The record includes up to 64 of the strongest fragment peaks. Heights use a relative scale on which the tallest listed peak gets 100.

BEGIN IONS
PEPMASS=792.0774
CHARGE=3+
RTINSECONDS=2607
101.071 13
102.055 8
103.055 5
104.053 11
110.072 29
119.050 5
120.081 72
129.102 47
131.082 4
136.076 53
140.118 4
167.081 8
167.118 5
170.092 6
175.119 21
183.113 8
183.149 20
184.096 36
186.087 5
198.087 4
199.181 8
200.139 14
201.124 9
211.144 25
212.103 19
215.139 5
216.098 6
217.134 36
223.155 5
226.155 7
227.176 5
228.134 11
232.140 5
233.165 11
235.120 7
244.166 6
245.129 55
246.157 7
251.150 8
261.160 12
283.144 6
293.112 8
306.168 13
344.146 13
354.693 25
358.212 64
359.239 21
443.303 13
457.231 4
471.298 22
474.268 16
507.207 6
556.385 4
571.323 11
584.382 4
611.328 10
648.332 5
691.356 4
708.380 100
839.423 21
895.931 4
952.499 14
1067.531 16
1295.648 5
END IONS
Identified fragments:
y6	708.38
immonium F	120.08
b3	358.21
PF internal	245.13
immonium Y	136.08
PF-CO internal	217.13
immonium H	110.07
y6(2+)	354.69
b2	211.14
b4	471.30
y1	175.12
y3	359.24
y7	839.42
a2	183.15
y9	1067.53
y4	474.27
y8	952.50
y5(2+)	306.17
a4	443.30
K(+100.02)D internal	344.15
FL internal	261.16
immonium M	104.05
FL-CO internal	233.17
y5	611.33
LS internal	201.12
LS-H2O internal	183.11
LL-CO internal	199.18
y2	246.16
PH internal	235.12
YK(+100.02)D internal	507.21
y10	1295.65
LL internal	227.18
y10(2+)	648.33
K(+100.02)DL internal	457.23
y15(2+)	895.93
a5	556.39
y6-NH3	691.36
b5	584.38
Proposed sequence: IPFLLSGTSYK(+100.02)DLMPHDLAR
Posterior probability: 99%
Formula: C108H168N26O32S
Calculated monoisotopic mass: 2373.2039 Da
Explained intensity: 75%
Cleavages seen: 14 of 19
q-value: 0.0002
From protein: Trifunctional enzyme subunit beta, mitochondrial (Hadhb, Q99JY0)
Protein positions: 63-82
Precursor neutral mass: 2373.210 Da

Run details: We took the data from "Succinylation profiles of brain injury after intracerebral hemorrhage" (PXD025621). Source species: Mus musculus. Protease used: trypsin. Tandem mass spectra were obtained on Q Exactive HF by means of HCD fragmentation.